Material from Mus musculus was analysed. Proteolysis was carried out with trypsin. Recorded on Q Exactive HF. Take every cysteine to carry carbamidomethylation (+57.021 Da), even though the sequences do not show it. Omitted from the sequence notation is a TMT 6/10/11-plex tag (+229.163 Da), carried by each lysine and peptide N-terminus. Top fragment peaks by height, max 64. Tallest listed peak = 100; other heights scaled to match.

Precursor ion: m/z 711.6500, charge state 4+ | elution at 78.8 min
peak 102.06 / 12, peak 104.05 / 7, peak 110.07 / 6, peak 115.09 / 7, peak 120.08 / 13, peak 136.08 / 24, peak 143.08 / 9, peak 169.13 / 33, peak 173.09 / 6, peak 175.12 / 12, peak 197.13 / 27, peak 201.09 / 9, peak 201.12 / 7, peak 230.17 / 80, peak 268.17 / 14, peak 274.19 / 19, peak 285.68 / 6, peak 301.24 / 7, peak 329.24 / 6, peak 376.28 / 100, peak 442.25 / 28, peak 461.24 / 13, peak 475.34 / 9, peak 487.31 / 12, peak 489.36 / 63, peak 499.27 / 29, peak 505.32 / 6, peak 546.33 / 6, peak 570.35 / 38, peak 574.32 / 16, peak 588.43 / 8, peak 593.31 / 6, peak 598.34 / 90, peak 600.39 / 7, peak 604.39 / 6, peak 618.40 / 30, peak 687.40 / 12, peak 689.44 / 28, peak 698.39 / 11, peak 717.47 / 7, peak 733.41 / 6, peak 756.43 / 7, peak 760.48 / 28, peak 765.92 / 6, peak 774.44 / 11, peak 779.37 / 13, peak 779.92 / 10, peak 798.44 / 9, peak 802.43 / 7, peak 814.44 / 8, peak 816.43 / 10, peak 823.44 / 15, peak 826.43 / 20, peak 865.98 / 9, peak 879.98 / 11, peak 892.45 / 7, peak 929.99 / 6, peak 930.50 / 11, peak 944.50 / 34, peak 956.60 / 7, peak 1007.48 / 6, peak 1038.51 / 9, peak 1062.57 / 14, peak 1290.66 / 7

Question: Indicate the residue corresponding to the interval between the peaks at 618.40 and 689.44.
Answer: The residue matching the gap of 71.04 is alanine (A), residue mass 71.04.

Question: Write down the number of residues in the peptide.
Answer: Length: 20 residues.

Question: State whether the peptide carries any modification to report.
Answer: The answer is no.

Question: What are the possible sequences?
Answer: PDGVPMPDKYSLEPVAAELK
Assignment confidence: 99%

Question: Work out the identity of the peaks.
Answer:
- 376.28: y1
- 598.34: b4
- 230.17: intact tag
- 489.36: y2
- 570.35: a4
- 944.50: b13²⁺
- 169.13: int VP-CO
- 618.40: y3
- 499.27: b3
- 760.48: y5
- 442.25: b2
- 689.44: y4
- 197.13: int VP
- 136.08: imm(Y)
- 826.43: b6
- 823.44: b11²⁺
- 268.17: int PVA
- 102.06: imm(E)
- 879.98: b12²⁺
- 698.39: b9²⁺
- 779.92: b10²⁺
- 798.44: a6
- 1038.51: b8
- 201.09: int AE
- 143.08: int AA
- 814.44: b11-H2O²⁺
- 115.09: int AA-CO
- 956.60: y7
- 600.39: y3-H2O
- 201.12: int SL
- 104.05: imm(M)
- 733.41: int PDKY
- 173.09: int AE-CO

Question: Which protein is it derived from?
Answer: Phosphoglycerate kinase 1 (Pgk1, P09411), residues 67 to 86.